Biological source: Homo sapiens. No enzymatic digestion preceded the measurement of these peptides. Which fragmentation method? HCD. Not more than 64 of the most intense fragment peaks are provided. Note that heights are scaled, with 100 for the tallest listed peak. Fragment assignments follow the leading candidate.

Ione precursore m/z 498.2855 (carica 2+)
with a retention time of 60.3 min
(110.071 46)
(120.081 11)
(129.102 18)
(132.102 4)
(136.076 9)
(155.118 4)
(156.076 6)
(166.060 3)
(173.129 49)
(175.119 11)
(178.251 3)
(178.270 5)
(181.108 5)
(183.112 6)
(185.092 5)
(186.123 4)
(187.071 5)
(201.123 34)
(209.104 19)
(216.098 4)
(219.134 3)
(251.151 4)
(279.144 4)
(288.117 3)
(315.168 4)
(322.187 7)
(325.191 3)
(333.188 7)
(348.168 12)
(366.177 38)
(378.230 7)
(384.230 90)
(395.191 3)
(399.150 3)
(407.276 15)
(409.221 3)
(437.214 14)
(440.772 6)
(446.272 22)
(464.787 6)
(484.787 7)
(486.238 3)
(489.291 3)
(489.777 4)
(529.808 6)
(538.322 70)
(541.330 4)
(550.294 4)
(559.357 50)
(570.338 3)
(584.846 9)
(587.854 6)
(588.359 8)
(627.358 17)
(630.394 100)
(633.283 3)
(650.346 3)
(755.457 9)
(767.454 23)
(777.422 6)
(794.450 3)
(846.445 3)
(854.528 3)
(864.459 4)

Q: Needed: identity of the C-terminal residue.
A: That is arginine (R).

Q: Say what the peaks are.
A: 630.394 y6 | 384.230 y7^2+ | 559.357 y5 | 110.071 H immonium | 366.177 b3 | 201.123 a2 | 767.454 y7 | 446.272 y4 | 209.104 int. HA | 437.214 b4 | 348.168 b3-H2O | 175.119 y1 | 322.187 int. IHA | 333.188 y3 | 440.772 y8^2+ | 181.108 int. HA-CO | 550.294 b5 | 251.151 int. IH | 489.777 p-NH3^2+ | 409.221 a4

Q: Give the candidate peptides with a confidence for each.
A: {"DIHAILSAR": "confident, 99%"}

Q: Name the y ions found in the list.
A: y1, y3, y4, y5, y6, y7 and y8.

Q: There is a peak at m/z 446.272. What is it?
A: mz=446.272; ion=y4; description=the last 4 residues (LSAR), charge 1+

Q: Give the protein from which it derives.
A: Phospholipid phosphatase-related protein type 3 (PLPPR3, Q6T4P5), residues 192 to 200.

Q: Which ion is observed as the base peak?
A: m/z 630.394 is due to y6, that is, the last 6 residues (AILSAR), charge 1+.